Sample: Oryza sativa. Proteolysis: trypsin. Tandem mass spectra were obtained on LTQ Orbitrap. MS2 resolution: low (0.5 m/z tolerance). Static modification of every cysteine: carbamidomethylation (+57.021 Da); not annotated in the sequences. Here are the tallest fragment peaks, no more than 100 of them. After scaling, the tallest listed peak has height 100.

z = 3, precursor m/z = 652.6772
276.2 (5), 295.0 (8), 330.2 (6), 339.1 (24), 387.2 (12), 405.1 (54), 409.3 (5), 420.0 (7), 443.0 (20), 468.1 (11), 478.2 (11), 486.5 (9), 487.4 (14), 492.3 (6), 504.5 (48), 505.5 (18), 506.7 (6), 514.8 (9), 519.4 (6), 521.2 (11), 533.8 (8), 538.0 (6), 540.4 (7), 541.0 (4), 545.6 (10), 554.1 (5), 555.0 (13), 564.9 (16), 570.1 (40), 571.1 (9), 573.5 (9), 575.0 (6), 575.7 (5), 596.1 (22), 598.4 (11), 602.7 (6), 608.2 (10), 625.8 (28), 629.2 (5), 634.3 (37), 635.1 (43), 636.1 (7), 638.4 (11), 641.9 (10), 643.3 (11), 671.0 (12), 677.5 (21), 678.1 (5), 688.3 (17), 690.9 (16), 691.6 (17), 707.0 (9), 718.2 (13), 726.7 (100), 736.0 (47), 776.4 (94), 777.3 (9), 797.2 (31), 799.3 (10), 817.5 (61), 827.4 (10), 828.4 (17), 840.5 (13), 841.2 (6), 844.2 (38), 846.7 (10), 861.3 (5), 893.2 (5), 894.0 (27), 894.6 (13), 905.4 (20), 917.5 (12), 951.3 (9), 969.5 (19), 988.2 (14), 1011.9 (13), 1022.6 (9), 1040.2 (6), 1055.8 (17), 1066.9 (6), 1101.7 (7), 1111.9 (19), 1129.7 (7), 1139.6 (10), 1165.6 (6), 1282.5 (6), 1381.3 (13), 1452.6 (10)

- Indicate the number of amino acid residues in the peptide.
  20 amino acid residues.

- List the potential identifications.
  * AVVSEANGVAAAVELAVEEK (0.99)

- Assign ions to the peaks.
  726.7: b16^2 | 776.4: b17^2 | 817.5: y7 | 405.1: y3 | 504.5: y4 | 736.0: y15^2 | 635.1: b14^2 | 570.1: b13^2 | 844.2: y17^2 | 625.8: b14-18^2 | 339.1: b4-18 | 905.4: b19^2 | 969.5: b11 | 505.5: y4+i | 688.3: y6 | 691.6: b15^2 or y14-18^2 | 387.2: y3-18 | 643.3: y13^2 or a7 | 799.3: y7-18 or a9 | 1139.6: b13 | 827.4: b9 | 1452.6: b16 | 1129.7: y11 | 841.2: b18^2 | 409.3: y7^2 | 276.2: y2

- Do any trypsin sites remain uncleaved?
  No missed sites.